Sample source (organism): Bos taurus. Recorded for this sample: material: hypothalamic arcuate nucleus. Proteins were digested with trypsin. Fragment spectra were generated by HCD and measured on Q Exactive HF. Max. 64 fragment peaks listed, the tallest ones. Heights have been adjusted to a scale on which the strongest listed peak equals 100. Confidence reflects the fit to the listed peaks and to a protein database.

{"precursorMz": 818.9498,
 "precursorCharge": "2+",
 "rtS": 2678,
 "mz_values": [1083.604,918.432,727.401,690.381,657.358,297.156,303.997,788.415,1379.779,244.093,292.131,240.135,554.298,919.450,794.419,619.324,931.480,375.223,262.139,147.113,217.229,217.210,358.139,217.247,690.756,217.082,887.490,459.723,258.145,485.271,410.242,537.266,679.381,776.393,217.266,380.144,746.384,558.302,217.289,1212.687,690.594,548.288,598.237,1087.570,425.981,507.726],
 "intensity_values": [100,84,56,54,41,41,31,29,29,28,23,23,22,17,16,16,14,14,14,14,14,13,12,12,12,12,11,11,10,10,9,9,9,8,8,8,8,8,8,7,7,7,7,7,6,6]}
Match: KEPAQPVVGEQVLDK
Estimated confidence: near certain, 99%
Next best: none found
Mods: none; Calculated monoisotopic mass: 1635.8832 Da; Error: +1.1 ppm; Share of listed intensity explained: 41%; Protein: Protein 4.1 (EPB41L2, A0A3Q1LWK1); Residues: 100-114; Protein's organism: Bos taurus; Precursor neutral mass: 1635.885 Da; Residues the ladder does not order: K1-E2, P3-Q5, P6-V7, G9-V12
Fragment matches: 147.113: y1+, 240.135: b2-H2O+, 258.145: b2+, 262.139: y2+, 297.156: internal PAQ, 375.223: y3+, 485.271: y9-NH3++, 537.266: b5-NH3+, 554.298: b5+, 679.381: b13-H2O++, 690.381: y13++, 746.384: y14-NH3++, 788.415: y7+, 887.490: y8+, 1083.604: y10+